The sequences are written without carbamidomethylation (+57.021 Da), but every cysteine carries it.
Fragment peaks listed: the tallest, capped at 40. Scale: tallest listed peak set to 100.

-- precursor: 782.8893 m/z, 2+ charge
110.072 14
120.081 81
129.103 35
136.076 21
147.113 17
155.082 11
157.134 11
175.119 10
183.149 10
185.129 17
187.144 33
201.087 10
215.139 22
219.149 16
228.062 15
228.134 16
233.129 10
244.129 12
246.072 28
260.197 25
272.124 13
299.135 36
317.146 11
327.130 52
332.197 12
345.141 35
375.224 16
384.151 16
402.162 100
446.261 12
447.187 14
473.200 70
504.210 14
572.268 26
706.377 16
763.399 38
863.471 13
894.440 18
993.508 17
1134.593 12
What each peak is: 129.103 y1-H2O, 136.076 imm. Y, 147.113 y1, 155.082 int. GP, 228.062 b2-H2O, 228.134 int. VGA, 244.129 int. SVG, 246.072 b2, 260.197 y2, 317.146 a3, 327.130 b3-H2O, 345.141 b3, 375.224 y3, 384.151 b4-H2O, 402.162 b4, 446.261 y4, 447.187 int. PYAD, 473.200 b5, 572.268 b6, 706.377 y6, 763.399 y7, 894.440 y8, 993.508 y9
Proposed peptides:
1) [+43.0058]-DSVGAVVMGPYADLK 0.90
Mods: carbamylation on the N-terminus
Formula: C68H109N17O23S
Intensity explained: 65%
Measured neutral mass: 1563.764 Da

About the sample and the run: Source species: Vibrio anguillarum. Digestion was done with trypsin. Tandem mass spectra were obtained on Q Exactive by means of HCD fragmentation.